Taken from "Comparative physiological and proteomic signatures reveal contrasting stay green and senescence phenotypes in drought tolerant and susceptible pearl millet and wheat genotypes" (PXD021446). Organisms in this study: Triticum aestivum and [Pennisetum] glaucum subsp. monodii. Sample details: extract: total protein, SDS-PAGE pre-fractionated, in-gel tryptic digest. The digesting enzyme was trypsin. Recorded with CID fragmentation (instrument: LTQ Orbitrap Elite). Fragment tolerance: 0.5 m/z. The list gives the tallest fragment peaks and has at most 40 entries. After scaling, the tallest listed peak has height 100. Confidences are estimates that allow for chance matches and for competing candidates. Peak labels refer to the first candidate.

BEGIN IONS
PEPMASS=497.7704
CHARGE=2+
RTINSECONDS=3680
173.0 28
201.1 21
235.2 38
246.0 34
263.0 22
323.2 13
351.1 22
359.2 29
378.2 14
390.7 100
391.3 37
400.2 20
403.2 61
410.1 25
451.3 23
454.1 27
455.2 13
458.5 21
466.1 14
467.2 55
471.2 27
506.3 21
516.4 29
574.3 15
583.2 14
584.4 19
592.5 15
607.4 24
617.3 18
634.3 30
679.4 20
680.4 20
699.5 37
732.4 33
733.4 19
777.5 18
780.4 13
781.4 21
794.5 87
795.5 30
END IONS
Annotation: 403.2 y3 +GK(carb)R | 516.4 y4 +L | 679.4 y5 +Y | 794.5 y6 +D | 201.1 b2 +TV | 574.3 b5-18 | 173.0 a2 | 795.5 y6+i
Possible peptides:
#1 TVDYLGK(carb)R | very likely, 90%
Modifications: carbamylation on K7; Explained intensity: 26%; Cleavages seen: 4 of 7; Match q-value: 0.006; Order not shown by the fragments: T1-V2, G6-R8